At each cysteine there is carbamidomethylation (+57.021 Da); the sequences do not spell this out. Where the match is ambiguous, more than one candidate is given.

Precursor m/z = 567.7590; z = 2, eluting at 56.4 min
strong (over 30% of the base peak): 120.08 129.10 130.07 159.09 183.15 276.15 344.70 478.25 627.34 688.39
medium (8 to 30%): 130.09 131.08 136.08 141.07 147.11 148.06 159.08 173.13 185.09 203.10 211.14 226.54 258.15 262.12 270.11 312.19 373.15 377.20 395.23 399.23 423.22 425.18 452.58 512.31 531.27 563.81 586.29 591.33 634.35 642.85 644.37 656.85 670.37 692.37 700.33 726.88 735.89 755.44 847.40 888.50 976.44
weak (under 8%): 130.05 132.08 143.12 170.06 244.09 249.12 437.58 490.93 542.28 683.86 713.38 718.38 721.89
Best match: GTEFNYFKE
Estimated confidence: very high, 99%
Next best: none in contention
Modifications: none; Error: +0.4 ppm; Backbone bonds with an ion: 7 of 8; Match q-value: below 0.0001; Taxon: Fervidobacterium pennivorans; Observed mass: 1133.503 Da; Peptide ends: one end was not made by the enzyme
Assignments: 120.08 (imm(F)); 276.15 (y2); 141.07 (b2-H2O); 131.08 (a2); 159.08 (b2); 136.08 (imm(Y)); 270.11 (b3-H2O); 423.22 (y3); 425.18 (FNY internal); 847.40 (y6); 700.33 (y5); 976.44 (y7); 148.06 (y1); 258.15 (y2-H2O); 586.29 (y4); 130.05 (y1-H2O)

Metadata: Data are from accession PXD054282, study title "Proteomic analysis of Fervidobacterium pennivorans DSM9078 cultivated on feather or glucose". The sample analysed here came from Fervidobacterium pennivorans DSM 9078. Experimental condition: strain: DSM 9078; genome: CP003260. Protease: trypsin. The peptides were measured on Orbitrap Exploris 480.